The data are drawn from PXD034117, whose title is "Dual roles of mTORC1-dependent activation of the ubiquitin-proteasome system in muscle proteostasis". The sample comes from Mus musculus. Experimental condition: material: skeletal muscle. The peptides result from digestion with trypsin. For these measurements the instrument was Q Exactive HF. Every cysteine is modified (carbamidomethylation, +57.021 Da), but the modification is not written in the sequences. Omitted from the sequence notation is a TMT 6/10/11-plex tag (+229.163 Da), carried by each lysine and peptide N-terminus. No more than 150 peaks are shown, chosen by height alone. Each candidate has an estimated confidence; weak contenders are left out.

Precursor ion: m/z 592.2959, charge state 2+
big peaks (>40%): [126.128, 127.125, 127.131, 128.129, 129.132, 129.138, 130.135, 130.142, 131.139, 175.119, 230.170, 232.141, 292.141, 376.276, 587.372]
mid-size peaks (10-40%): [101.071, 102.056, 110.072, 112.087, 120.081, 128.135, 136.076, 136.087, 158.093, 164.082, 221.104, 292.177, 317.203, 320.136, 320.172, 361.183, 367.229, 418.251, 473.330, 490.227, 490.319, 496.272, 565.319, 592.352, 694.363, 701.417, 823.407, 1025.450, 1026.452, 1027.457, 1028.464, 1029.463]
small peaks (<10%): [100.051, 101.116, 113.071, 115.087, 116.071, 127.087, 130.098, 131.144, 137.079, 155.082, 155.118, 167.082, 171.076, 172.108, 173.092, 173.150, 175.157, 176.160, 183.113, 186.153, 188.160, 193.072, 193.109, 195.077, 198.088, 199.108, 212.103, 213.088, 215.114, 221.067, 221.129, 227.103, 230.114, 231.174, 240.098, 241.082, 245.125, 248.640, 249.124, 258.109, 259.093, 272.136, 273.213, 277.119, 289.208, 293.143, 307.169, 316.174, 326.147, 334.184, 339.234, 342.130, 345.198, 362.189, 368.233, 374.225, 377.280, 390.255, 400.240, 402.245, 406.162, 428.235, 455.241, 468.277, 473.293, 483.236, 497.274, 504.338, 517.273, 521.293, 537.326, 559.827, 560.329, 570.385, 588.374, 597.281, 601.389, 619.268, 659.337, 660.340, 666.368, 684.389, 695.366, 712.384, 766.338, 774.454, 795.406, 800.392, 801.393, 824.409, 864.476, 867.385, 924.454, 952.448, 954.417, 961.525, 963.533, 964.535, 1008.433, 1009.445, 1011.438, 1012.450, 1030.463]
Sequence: STFEEEGR
Match probability: 99%
PTMs: only the fixed ones
Formula: C47[13C]4H79N12[15N]O19
Calculated mass: 1182.5720 Da
Cleavages seen: 7 of 7
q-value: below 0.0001
Protein match: Rab3 GTPase-activating protein catalytic subunit (Rab3gap1, Q80UJ7)
Protein positions: 348-355
Protein's organism: Mus musculus
Measured neutral mass: 1182.577 Da
Residues the ladder does not order: none
Peak annotations: immonium E at 102.056; immonium R-NH3 at 112.087; immonium F at 120.081; tag reporter at 126.128; tag reporter at 127.125; tag reporter at 127.131; tag reporter at 128.129; tag reporter at 128.135; tag reporter at 129.132; tag reporter at 129.138; tag reporter at 130.135; tag reporter at 130.142; tag reporter at 131.139; tag reporter at 131.144; y1-NH3 at 158.093; y1 at 175.119; y2-NH3 at 215.114; cleaved tag at 230.170; cleaved tag 13C at 231.174; y2 at 232.141; a1 at 289.208; b1 at 317.203; y3 at 361.183; y3 13C at 362.189; a2 at 390.255; b2-H2O at 400.240; internal FEE at 406.162; b2 at 418.251; y4 at 490.227; a3 at 537.326; b3 at 565.319; y5 at 619.268; a4 at 666.368; b4 at 694.363; b4 13C at 695.366; y6 at 766.338; a5 at 795.406; b5 at 823.407; b5 13C at 824.409; y7 at 867.385; a6 at 924.454; b6 at 952.448